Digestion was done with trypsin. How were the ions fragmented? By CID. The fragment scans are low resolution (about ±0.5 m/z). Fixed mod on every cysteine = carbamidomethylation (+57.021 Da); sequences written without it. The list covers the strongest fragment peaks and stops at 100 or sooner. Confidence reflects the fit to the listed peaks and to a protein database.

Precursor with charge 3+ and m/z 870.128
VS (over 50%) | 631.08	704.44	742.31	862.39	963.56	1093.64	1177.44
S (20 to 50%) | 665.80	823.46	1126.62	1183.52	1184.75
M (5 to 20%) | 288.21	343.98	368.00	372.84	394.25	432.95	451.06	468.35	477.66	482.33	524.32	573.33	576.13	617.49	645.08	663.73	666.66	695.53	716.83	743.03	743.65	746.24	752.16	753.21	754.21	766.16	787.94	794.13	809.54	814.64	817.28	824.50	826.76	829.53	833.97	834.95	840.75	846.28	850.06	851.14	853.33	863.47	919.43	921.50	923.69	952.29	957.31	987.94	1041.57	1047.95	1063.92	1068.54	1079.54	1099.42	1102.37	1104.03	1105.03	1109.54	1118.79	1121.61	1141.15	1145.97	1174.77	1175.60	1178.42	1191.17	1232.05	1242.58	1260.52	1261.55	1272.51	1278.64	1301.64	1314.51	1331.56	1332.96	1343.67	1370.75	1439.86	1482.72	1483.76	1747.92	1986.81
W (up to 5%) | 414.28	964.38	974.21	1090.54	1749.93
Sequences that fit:
1) LPPPVLQFADVTFGYTPDNLIYK, 90%
Calculated mass: 2607.3625 Da | Backbone bonds with an ion: 10 of 22 | Neutral mass: 2607.362 Da
Explained peaks: 617.49 b6, 631.08 b12-H2O++, 665.80 y11++, 704.44 b13-H2O++, 716.83 y12++, 742.31 b14++, 766.16 y13++, 814.64 b15-H2O++ or y14-H2O++, 823.46 y14++ or b15++, 862.39 y7, 863.47 y7 iso1, 963.56 y8 or b9, 987.94 y17-NH3++ or y17-H2O++, 1093.64 b20++, 1102.37 y19++, 1109.54 y9-NH3, 1126.62 y9, 1141.15 b21-H2O++, 1177.44 b11, 1178.42 b11 iso1, 1183.52 y10, 1232.05 b22++, 1278.64 b12, 1482.72 b14, 1483.76 b14 iso1